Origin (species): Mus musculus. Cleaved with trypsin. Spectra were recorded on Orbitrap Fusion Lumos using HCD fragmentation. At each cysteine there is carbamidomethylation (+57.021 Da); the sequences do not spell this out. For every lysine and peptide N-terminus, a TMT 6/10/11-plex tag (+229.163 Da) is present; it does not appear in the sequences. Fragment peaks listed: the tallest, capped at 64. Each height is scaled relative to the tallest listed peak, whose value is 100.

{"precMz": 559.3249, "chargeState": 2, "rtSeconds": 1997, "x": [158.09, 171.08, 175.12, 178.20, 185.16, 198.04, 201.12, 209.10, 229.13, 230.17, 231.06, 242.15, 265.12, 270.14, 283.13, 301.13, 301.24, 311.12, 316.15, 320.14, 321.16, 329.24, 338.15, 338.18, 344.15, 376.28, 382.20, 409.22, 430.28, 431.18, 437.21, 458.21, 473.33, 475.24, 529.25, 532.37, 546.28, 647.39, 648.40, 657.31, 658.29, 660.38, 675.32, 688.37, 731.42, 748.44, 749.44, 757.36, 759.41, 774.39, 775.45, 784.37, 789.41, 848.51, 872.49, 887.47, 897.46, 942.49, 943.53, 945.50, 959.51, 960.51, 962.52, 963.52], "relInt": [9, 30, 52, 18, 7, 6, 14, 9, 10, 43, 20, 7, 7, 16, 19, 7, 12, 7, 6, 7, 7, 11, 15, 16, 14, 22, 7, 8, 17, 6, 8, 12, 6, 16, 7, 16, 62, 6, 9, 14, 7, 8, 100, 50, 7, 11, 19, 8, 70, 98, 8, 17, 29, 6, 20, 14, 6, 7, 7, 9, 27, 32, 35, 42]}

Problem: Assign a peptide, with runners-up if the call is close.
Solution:
1) VTEEAIAR - firm

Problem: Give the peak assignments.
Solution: 158.09 y1-17 | 175.12 y1 | 229.13 y2-17 | 230.17 whole tag | 301.24 a1 | 329.24 b1 | 431.18 internal-TEEA | 660.38 a4 | 688.37 b4 | 731.42 a5 | 759.41 b5 | 789.41 y7 | 872.49 b6 | 943.53 b7

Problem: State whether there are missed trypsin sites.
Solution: None.

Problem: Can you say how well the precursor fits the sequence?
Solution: Error in ppm: +1.0 (calculated m/z 559.3244).

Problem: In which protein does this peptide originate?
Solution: Nuclear receptor-binding protein 2 (Nrbp2, Q91V36), residues 260 to 267.